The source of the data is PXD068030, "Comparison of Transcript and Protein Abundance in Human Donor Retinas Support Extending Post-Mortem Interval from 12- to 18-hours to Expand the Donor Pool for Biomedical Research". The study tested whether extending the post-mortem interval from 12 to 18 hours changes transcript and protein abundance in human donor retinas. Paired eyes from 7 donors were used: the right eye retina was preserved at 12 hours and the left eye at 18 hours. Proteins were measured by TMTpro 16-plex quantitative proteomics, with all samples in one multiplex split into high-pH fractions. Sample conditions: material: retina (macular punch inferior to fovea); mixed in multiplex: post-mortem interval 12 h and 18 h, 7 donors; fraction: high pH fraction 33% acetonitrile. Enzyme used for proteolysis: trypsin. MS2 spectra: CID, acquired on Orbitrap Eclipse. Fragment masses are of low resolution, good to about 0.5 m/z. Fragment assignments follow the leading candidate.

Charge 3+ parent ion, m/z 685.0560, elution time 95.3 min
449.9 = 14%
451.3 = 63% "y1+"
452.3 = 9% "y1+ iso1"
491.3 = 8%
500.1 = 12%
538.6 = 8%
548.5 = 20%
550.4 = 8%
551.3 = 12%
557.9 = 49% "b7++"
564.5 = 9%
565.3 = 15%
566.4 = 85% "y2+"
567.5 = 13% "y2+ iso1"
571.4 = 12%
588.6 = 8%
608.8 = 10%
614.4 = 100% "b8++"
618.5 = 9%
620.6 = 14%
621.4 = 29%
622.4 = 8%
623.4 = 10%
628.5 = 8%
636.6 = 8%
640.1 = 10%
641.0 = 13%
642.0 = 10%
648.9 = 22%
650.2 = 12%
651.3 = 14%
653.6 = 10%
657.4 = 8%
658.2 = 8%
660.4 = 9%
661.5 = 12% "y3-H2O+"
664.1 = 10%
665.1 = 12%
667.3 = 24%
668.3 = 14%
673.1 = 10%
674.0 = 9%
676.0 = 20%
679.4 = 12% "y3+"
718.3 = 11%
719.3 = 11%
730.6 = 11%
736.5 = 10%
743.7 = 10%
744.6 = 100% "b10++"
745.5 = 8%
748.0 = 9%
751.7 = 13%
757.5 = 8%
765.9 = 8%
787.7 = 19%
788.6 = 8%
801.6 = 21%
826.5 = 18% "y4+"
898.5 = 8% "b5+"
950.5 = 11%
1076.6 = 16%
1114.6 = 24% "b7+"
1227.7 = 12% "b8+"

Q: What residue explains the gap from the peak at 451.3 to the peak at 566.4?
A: The residue mass of aspartate (D) is 115.0, which matches the gap of 115.1.

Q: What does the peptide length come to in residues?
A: 12 residues.

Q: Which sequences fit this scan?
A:
1) [TMTpro]-LYGM[Oxidation]ITDLFIDK[TMTpro] [0.99]

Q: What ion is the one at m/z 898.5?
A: m/z 898.5, ion b5+, the first 5 residues (LYGMI), charge 1+.